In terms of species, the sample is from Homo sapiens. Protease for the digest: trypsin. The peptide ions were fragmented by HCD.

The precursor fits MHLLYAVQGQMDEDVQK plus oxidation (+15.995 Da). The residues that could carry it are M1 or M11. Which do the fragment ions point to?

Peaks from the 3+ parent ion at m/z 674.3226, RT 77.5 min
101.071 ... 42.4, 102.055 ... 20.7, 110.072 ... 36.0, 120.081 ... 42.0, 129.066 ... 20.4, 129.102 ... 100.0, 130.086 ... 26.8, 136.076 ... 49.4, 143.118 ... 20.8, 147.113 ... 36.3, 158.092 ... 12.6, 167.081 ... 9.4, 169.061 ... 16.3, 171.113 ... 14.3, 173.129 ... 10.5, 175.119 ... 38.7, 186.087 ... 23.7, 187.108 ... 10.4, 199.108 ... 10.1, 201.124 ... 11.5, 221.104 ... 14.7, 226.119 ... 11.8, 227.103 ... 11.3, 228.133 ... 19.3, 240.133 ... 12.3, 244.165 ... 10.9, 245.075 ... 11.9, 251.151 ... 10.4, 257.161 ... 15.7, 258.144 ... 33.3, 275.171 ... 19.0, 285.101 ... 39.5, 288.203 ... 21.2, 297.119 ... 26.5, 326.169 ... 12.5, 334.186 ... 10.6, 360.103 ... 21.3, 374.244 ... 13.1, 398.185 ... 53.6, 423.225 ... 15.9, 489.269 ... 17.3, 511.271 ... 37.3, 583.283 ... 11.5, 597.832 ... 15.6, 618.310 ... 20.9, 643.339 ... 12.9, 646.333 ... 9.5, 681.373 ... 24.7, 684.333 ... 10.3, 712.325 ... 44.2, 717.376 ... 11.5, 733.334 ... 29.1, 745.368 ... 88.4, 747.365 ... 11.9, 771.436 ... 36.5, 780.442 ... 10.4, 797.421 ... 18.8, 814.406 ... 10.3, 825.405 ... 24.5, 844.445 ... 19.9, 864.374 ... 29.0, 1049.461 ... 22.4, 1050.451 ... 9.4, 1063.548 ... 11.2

b2 at 285.101, b3 at 398.185 and b6 at 745.368 will fit M1 but will not fit M11. The modification is on M1: M[Oxidation]HLLYAVQGQMDEDVQK.

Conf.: confident
Peak annotations: 101.07 [immonium Q], 102.06 [immonium E], 110.07 [immonium H], 129.10 [y1-H2O], 130.09 [y1-NH3], 136.08 [immonium Y], 147.11 [y1], 221.10 [b2-CH4SO], 257.16 [y2-H2O], 258.14 [y2-NH3], 275.17 [y2], 285.10 [b2], 334.19 [b3-CH4SO], 360.10 [int. DED], 374.24 [y3], 398.19 [b3], 489.27 [y4], 511.27 [b4], 618.31 [y5], 681.37 [b6-CH4SO], 717.38 [a6], 733.33 [y6], 745.37 [b6], 780.44 [b7-CH4SO], 844.45 [b7], 864.37 [y7], 1049.46 [y9]